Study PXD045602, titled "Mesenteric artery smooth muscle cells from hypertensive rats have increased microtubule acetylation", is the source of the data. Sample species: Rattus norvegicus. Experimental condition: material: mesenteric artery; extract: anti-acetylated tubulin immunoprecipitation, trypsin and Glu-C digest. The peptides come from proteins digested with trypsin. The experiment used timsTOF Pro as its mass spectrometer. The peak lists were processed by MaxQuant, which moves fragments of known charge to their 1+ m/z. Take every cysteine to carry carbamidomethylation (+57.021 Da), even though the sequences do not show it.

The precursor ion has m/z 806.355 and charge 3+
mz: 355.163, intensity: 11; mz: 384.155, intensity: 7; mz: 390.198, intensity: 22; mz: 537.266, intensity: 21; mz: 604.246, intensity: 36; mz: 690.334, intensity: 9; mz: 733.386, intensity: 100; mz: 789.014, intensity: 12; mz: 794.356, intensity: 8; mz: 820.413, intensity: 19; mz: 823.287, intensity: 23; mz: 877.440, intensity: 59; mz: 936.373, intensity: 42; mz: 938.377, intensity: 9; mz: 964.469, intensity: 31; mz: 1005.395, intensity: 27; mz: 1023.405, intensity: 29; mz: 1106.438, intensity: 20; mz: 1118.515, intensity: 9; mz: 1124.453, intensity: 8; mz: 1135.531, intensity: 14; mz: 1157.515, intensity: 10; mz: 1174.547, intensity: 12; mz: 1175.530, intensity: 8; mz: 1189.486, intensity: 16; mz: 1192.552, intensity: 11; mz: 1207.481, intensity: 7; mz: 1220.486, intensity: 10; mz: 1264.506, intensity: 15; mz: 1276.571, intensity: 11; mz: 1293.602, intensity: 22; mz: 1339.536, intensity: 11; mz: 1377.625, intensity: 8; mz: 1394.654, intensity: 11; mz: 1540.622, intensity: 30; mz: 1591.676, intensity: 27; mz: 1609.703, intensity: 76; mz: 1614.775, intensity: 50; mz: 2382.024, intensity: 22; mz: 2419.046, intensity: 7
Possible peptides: {"[Formyl]-GEAMQYDLSTTGGNSGSPVFNEK": "55%"}
Neutral mass: 2416.043 Da
Assigned peaks:
| m/z | ion |
|---|---|
| 390.198 | y3 |
| 537.266 | y4 |
| 733.386 | y6 |
| 820.413 | y7 |
| 823.287 | b7 |
| 877.440 | y8 |
| 936.373 | b8 |
| 964.469 | y9 |
| 1005.395 | b9-H2O |
| 1023.405 | b9 |
| 1106.438 | b10-H2O |
| 1118.515 | y11-NH3 |
| 1124.453 | b10 |
| 1135.531 | y11 |
| 1157.515 | y22-H2O^2+ |
| 1174.547 | y12-H2O |
| 1175.530 | y12-NH3 |
| 1192.552 | y12 |
| 1207.481 | b11-H2O |
| 1264.506 | b12-H2O |
| 1276.571 | y13-NH3 |
| 1293.602 | y13 |
| 1339.536 | b13 |
| 1377.625 | y14-NH3 |
| 1394.654 | y14 |
| 1540.622 | b15 |